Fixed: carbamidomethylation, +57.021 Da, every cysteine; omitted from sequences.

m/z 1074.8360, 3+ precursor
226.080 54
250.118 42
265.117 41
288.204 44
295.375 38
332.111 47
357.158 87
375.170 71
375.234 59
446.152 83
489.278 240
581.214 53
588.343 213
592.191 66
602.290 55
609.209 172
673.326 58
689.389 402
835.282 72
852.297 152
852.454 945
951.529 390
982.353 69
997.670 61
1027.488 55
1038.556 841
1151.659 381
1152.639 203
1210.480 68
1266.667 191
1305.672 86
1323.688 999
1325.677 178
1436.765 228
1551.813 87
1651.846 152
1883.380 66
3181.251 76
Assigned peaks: 288.204 is y2 +LR, 375.234 is y3 +S, 489.278 is y4 +N, 588.343 is y5 +V, 689.389 is y6 +T, 852.454 is y7 +Y, 951.529 is y8 +V, 1038.556 is y9 +S, 1151.659 is y10 +L, 1266.667 is y11 +D, 1323.688 is y12 +G, 1436.765 is y13 +L, 1651.846 is y15 +TN, 332.111 is b3 +SDE, 446.152 is b4 +N, 609.209 is b5 +Y, 852.297 is b7 +NE, 1305.672 is y12-18, 592.191 is b5-17, 835.282 is b7-17, 982.353 is b8-17, 265.117 is internal YT, 357.158 is internal CLT-18, 375.170 is internal CLT
Interpretation: SDENYNEFDIACLTNLGDLSVYTVNSLR - 0.99
Elemental formula: C138H212N36O51S
Bonds covered: 17 of 27
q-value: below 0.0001

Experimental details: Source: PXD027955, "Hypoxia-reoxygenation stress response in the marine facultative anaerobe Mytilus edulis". The biological material was derived from Mytilus edulis. Conditions of this sample: material: digestive gland mitochondria; extract: phosphoprotein enrichment; treatment: normoxic control. Peptides were produced with trypsin as the protease. Source instrument: Q Exactive.